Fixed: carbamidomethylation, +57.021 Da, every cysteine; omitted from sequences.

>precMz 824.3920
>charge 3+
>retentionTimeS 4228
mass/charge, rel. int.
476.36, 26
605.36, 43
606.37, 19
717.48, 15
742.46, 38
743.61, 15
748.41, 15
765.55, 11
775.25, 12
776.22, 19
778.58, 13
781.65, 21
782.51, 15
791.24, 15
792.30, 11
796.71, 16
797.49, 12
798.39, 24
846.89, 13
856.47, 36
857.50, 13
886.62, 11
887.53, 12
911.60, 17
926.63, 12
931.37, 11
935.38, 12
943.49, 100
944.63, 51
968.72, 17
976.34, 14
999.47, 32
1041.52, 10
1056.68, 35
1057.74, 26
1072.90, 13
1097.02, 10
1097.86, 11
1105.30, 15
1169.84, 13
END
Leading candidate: M[Oxidation]MEEIMKYETLISNHESTIR 40%; alternatively MM[Oxidation]EEIMKYETLISNHESTIR 40%; alternatively MMEEIM[Oxidation]KYETLISNHESTIR 15%
Annotated peaks under the best match: 476.36 (y4); 605.36 (y5); 742.46 (y6); 856.47 (y7); 943.49 (y8); 1056.68 (y9); 911.60 (y15^2); 1097.02 (y18^2); 606.37 (y5 M+1); 743.61 (y6 M+1); 857.50 (y7 M+1); 944.63 (y8 M+1); 1057.74 (y9 M+1)

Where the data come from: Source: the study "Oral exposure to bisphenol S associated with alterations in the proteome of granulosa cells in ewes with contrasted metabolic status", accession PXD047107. The analysed material came from Ovis aries. The sample: strain: Ile-de-France; material: granulosa cells from preovulatory follicles; fraction: gel band 2. Protease for the digest: trypsin. Data acquired on LTQ Orbitrap Velos. Fragment tolerance: 0.5 m/z.